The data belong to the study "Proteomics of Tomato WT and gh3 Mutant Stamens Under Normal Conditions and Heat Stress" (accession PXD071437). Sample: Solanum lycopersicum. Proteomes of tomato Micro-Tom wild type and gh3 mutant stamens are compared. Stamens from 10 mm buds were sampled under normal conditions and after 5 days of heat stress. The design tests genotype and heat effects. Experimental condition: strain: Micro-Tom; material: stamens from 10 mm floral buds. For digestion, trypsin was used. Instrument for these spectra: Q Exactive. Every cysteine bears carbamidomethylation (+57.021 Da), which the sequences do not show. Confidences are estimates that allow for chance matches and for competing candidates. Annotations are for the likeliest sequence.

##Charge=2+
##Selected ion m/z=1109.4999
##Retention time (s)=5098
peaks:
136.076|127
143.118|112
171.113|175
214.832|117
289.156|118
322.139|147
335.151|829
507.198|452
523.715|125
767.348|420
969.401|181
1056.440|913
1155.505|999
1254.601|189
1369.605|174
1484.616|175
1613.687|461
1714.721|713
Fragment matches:
335.151  y2 +CR
507.198  y4 +GD
767.348  y6 +FI
969.401  y8 +SD
1056.440  y9 +S
1155.505  y10 +V
1369.605  y12 +DV
1484.616  y13 +D
1613.687  y14 +E
1714.721  y15 +T
171.113  b2 +GI
143.118  a2
322.139  GYT internal
136.076  Y immonium
Candidate: GILGYTEDDVVSSDFIGDCR
Est. probability: 99%
Molecular formula: C94H144N24O36S
Theoretical neutral mass: 2216.9896 Da
Error: -2.0 ppm
Backbone bonds with an ion: 11 of 19
Order taken from the database: G1-I2, L3-Y5, D9-V10, S13-D14, F15-I16, G17-D18, C19-R20